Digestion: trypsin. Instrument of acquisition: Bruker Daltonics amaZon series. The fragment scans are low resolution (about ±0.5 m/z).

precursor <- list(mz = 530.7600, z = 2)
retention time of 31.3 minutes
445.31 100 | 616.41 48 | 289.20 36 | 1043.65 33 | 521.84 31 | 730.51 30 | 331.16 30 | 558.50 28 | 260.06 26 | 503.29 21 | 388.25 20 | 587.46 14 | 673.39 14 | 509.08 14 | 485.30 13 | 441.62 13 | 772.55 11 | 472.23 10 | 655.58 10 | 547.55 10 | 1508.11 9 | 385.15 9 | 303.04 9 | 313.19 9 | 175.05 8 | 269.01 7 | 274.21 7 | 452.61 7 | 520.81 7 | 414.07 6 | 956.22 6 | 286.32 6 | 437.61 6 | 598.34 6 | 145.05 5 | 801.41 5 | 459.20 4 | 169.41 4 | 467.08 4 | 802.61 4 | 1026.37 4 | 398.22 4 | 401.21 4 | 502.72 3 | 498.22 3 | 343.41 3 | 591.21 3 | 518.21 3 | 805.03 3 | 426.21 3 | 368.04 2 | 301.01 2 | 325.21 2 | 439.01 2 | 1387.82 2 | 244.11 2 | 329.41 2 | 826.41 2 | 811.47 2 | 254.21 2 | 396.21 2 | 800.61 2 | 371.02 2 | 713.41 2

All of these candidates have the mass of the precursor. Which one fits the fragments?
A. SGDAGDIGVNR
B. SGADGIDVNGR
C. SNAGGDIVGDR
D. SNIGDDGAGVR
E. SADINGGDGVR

Which one? A, SGDAGDIGVNR. Tally of matched b and y ions: 16 for A, 9 for B, 1 for C, 5 for D and 6 for E.

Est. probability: 99%
Assigned peaks: 145.05 [b2]; 175.05 [y1]; 260.06 [b3]; 289.20 [y2]; 303.04 [a4]; 313.19 [b4-H2O]; 331.16 [b4]; 388.25 [y3 or b5]; 401.21 [y8++]; 445.31 [y4]; 485.30 [b6-H2O]; 503.29 [b6]; 521.84 [precursor-H2O++]; 558.50 [y5]; 598.34 [b7-H2O]; 616.41 [b7]; 655.58 [y6-H2O or b8-H2O]; 673.39 [y6 or b8]; 713.41 [y7-NH3]; 730.51 [y7]; 772.55 [b9]; 801.41 [y8]